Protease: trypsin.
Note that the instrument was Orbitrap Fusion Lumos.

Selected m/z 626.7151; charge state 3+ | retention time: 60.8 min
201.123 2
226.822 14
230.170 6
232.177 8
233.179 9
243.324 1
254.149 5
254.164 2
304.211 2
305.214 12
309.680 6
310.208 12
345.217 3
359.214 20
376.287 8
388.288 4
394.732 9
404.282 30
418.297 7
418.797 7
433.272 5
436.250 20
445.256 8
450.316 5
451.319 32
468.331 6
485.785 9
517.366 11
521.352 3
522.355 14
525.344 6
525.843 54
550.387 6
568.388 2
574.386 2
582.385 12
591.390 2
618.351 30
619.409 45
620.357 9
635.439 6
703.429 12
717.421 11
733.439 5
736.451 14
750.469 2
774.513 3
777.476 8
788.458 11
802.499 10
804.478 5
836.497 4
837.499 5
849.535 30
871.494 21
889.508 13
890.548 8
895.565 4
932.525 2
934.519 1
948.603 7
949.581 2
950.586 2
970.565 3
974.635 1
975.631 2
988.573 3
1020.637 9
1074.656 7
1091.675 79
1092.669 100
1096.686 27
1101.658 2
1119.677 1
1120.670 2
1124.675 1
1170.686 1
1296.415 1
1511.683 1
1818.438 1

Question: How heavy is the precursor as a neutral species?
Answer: From (m/z − 1.00728) × 3 we get 1877.123 Da.

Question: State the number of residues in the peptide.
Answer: Residue count: 13.

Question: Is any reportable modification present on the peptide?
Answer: Yes, the peptide carries a TMTpro tag on the N-terminus and a TMTpro tag on K13.

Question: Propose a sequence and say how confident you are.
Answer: (tmtpro)-QGQVATVLSAPAK(tmtpro)
Conf.: very high, 99%
Close rivals: none in contention

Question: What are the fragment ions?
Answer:
mz,ion
451.32,y1
522.36,y2
619.41,y3
310.21,y3++
777.48,y5
433.27,b1
618.35,b3
717.42,b4
788.46,b5
889.51,b6
988.57,b7
1101.66,b8
871.49,b6-H2O
970.57,b7-H2O
1170.69,b9-H2O
305.21,intact tag

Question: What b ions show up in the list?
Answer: b1, b3, b4, b5, b6, b7 and b8.

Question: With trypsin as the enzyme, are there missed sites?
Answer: None.

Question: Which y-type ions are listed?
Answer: y1, y2, y3 and y5.

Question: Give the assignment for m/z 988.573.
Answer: m/z 988.573 is identified as b7, representing the first 7 residues (QGQVATV), charge 1+.